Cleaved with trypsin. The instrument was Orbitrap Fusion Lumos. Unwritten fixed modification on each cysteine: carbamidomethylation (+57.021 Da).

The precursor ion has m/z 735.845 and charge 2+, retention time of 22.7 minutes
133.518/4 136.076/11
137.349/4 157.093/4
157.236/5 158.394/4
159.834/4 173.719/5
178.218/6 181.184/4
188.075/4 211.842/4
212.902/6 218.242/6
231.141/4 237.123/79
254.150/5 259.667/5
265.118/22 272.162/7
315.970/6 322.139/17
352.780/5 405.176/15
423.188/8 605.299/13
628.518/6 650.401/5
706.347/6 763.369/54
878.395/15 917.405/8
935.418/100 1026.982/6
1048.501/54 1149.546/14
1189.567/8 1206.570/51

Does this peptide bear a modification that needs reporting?
Negative.

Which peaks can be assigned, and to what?
605.299  y5
706.347  y6
763.369  y7
878.395  y8
935.418  y9
1048.501  y10
1149.546  y11
1206.570  y12
265.118  b2
322.139  b3
423.188  b4
917.405  y9-H2O
405.176  b4-H2O
237.123  a2
254.150  internal GTL-H2O
272.162  internal GTL
136.076  immonium Y

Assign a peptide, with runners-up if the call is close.
TYGTLGDGTTTNNR
Certainty: 0.99
Runners-up: nothing close

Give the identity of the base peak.
The peak at m/z 935.418 comes from y9, that is, the last 9 residues (GDGTTTNNR), charge 1+.

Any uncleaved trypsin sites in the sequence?
Missed sites: 0.

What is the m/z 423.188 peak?
The m/z 423.188 peak is b4, meaning the first 4 residues (TYGT), charge 1+.

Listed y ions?
y5, y6, y7, y8, y9, y10, y11 and y12.